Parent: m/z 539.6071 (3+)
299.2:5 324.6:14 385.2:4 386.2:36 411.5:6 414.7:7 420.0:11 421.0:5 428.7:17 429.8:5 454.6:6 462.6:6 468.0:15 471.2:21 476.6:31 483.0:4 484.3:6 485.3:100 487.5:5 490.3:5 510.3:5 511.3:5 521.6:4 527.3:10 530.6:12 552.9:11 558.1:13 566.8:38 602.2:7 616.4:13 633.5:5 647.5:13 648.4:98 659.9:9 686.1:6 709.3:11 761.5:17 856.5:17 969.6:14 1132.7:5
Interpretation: LSHDQQFLYVSNR[Label:13C(6)15N(4)] [99%]
Theoretical neutral mass: 1615.7982 Da | Bond coverage: 5 of 12 | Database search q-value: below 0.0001 | Species: Staphylococcus aureus | Observed mass: 1615.799 Da
Matched peaks: 299.2 y2; 386.2 y3; 485.3 y4; 648.4 y5; 324.6 y5²⁺; 761.5 y6; 856.5 b7; 428.7 b7²⁺; 969.6 b8; 1132.7 b9; 566.8 b9²⁺; 616.4 b10²⁺; 659.9 b11²⁺; 420.0 b7-H2O²⁺; 476.6 b8-H2O²⁺; 558.1 b9-H2O²⁺ or b9-NH3²⁺; 709.3 b6 or y11²⁺

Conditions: The biological source of the sample is Staphylococcus aureus subsp. aureus str. Newman. Digestion protease: trypsin. The technique used to fragment the peptides was CID. Low-resolution MS/MS; allow 0.5 m/z on fragment masses.